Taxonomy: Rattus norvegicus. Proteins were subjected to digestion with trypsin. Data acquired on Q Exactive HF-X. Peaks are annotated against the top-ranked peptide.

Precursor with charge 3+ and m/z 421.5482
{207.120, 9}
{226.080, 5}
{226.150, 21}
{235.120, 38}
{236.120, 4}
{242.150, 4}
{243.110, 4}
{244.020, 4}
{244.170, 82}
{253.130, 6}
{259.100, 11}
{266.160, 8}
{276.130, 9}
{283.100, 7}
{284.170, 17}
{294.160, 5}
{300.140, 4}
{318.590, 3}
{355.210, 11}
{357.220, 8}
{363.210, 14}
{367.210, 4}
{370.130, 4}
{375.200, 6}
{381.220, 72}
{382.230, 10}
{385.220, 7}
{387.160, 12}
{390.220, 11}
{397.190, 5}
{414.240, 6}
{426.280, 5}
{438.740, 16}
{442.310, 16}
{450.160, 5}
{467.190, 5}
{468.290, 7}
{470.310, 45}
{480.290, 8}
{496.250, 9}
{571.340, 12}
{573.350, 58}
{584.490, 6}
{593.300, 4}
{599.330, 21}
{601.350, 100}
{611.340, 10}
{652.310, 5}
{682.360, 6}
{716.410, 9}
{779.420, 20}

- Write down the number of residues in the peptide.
  It has 12 residues.

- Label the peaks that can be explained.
  y2 284.17, y3 381.22, y4 480.29, y5 611.34, y6 682.36, y7 779.42, y7 2+ 390.22, y8 2+ 438.74, b3 259.10, b4 387.16, b7 652.31, y2-H2O 266.16, y3-H2O 363.21, b4-NH3 370.13, b5-NH3 467.19, int PPAM 397.19

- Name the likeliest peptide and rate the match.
  SGNQPPAMVPHK (prob. 99%)

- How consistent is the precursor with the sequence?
  The theoretical value, m/z 421.5485, yields a relative error of -0.8 ppm.

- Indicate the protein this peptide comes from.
  Glutathione S-transferase kappa 1 (Gstk1, P24473), residues 51 to 62.